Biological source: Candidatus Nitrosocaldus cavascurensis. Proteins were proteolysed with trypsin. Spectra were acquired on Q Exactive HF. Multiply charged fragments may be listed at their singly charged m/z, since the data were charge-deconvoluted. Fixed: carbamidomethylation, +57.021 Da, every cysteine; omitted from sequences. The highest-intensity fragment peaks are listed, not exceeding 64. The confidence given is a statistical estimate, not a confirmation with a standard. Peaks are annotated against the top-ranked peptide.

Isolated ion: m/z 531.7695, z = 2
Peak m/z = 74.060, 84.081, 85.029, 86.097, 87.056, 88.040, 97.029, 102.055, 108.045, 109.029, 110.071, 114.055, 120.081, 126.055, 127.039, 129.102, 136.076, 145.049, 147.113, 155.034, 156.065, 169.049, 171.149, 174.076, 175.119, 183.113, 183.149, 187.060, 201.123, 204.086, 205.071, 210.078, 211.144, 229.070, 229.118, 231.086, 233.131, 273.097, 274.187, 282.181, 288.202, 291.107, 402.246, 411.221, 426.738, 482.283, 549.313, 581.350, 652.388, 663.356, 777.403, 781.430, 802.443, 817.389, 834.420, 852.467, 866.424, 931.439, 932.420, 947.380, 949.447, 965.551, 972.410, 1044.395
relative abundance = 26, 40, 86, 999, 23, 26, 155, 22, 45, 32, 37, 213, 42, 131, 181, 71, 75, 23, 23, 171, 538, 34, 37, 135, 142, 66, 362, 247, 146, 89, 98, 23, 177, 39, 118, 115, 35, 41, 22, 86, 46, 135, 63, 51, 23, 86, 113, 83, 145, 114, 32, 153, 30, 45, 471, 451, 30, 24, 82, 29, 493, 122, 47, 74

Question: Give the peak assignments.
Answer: 86.097 [imm(L/I)] | 949.447 [y8+] | 834.420 [y7+] | 201.123 [a2+] | 175.119 [y1+] | 229.118 [b2+] | 663.356 [y5+] | 549.313 [y4+] | 932.420 [y8-NH3+] | 402.246 [y3+] | 288.202 [y2+] | 817.389 [y7-NH3+] | 120.081 [imm(F)] | 777.403 [y6+] | 88.040 [imm(D)] | 931.439 [y8-H2O+] | 87.056 [imm(N)]

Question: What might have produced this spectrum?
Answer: IDGNNFNLR 0.99

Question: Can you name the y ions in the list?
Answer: y1, y2, y3, y4, y5, y6, y7 and y8.

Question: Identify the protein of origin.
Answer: Putative Surface associated S-layer protein (NCAV_0187, A0A2K5AP30), residues 362 to 370.

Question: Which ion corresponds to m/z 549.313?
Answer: The peak at m/z 549.313 comes from y4+, that is, the last 4 residues (FNLR), charge 1+.